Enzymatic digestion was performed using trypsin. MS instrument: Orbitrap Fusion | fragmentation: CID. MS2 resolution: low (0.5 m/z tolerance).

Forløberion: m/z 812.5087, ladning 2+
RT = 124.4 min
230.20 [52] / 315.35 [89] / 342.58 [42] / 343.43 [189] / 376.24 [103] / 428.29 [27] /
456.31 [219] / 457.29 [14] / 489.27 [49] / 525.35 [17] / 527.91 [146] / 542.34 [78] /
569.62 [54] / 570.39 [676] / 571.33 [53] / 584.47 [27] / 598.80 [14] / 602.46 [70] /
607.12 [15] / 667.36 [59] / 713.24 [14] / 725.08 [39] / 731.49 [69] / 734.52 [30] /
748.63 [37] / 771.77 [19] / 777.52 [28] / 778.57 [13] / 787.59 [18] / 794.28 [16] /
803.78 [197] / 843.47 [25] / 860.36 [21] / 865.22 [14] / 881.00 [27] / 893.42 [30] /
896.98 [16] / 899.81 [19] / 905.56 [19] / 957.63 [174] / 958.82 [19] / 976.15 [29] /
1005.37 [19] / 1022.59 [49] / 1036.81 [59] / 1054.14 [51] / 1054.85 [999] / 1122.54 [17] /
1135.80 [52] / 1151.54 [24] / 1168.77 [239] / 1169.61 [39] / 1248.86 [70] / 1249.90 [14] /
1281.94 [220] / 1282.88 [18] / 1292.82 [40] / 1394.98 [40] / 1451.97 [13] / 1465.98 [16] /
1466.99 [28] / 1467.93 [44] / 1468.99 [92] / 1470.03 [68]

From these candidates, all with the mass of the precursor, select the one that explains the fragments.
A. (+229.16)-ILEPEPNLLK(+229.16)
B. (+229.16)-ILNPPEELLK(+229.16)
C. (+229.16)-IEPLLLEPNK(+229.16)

The answer is B.

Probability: 99%
Marked peaks: 376.24 [y1], 489.27 [y2], 602.46 [y3], 731.49 [y4], 860.36 [y5], 957.63 [y6], 1054.85 [y7], 527.91 [y7^2+], 1168.77 [y8], 1281.94 [y9], 343.43 [b1], 456.31 [b2], 570.39 [b3], 667.36 [b4], 893.42 [b6], 1022.59 [b7], 1135.80 [b8], 1248.86 [b9], 584.47 [y3-H2O], 843.47 [y5-NH3], 1036.81 [y7-H2O], 1151.54 [y8-NH3], 315.35 [a1], 428.29 [a2], 542.34 [a3], 803.78 [precursor-H2O^2+], 457.29 [b2 iso1], 571.33 [b3 iso1], 958.82 [y6 iso1], 1169.61 [y8 iso1], 1249.90 [b9 iso1], 1282.88 [y9 iso1]